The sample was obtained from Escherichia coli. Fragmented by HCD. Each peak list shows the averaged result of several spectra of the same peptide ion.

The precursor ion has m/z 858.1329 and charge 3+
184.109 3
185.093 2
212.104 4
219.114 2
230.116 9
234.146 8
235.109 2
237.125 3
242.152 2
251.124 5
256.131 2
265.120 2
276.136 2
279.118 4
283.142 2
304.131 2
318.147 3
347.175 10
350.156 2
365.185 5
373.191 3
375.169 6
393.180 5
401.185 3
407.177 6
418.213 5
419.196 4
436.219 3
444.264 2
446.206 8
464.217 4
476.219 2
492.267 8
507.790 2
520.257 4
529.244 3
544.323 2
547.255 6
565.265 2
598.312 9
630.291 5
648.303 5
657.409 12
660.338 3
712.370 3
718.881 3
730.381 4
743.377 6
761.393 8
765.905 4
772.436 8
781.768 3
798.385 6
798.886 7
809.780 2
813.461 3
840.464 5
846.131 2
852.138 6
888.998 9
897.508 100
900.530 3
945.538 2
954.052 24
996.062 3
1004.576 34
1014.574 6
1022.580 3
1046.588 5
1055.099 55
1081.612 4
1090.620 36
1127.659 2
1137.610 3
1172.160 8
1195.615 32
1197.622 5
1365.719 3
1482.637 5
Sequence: AGTYATTLPAGREGVINKDINGVVR
Conf.: near certain, 99%
Modified residues: none
Monoisotopic mass: 2571.3769 Da
Backbone bonds with an ion: 13 of 24
Interpreted peaks:
y5 544.32
y6 +I 657.41
y7 +D 772.44
y8 +K 900.53
y9 +N 1014.57
y9++ 507.79
y10 +I 1127.66
y15++ 813.46
y17++ +PA 897.51
y18++ +L 954.05
y19++ +T 1004.58
y20++ +T 1055.10
y21++ +A 1090.62
y22++ +Y 1172.16
y22+++ 781.77
b3 +AGT 230.12
b4 +Y 393.18
b5 +A 464.22
b6 +T 565.27
y16-NH3++ 840.46
y17-NH3++ 889.00
y18-NH3++ 945.54
y19-NH3++ 996.06
y20-NH3++ 1046.59
y21-H2O++ 1081.61
b3-H2O 212.10
b4-H2O 375.17
b5-H2O 446.21
b6-H2O 547.26
b7-H2O 648.30
b8-H2O 761.39
a4 365.19
a5 436.22
precursor-H2O+++ 852.14
internal YA 235.11
internal TY-CO 237.13
internal TY 265.12